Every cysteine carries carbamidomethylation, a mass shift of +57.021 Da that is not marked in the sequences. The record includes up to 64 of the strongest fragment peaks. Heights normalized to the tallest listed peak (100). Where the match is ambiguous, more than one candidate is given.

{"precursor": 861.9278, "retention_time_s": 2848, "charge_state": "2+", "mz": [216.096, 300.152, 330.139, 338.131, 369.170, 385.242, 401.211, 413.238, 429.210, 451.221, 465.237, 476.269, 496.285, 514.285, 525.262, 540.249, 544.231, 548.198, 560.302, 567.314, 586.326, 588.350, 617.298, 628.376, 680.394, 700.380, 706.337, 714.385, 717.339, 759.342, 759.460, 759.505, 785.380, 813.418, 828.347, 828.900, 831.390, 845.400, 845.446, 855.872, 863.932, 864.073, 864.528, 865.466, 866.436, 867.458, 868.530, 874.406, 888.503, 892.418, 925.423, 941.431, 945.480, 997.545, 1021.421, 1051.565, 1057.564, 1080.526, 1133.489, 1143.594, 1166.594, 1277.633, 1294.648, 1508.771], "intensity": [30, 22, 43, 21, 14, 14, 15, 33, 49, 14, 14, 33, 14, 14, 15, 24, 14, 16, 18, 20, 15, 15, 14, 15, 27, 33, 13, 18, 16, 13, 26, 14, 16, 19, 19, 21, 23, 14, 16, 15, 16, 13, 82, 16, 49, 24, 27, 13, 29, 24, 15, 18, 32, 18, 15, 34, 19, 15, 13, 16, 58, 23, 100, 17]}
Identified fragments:
| m/z | ion |
|---|---|
| 476.27 | y4 |
| 759.46 | y7 +GII |
| 888.50 | y8 +E |
| 1051.57 | y9 +Y |
| 1166.59 | y10 +D |
| 1294.65 | y11 +Q |
| 216.10 | b2 +SQ |
| 330.14 | b3 +N |
| 429.21 | b4 +V |
| 1021.42 | b9 |
| 1277.63 | y11-NH3 |
| 401.21 | a4 |
| 413.24 | int EGII |
Best hit: SQNVQDYEGIIELSK (very strong)
Chemical formula: C74H119N19O28
Monoisotopic mass: 1721.8472 Da
Mass error: -3.6 ppm
Cleavages seen: 9 of 14
Observed mass: 1721.841 Da

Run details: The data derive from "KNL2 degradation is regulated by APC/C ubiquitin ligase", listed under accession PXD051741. The material is from Arabidopsis thaliana. Conditions of this sample: extract: IgG bead affinity purification, in-gel tryptic digest. Peptides were generated by digestion with trypsin. Measurements were performed with maXis as the instrument.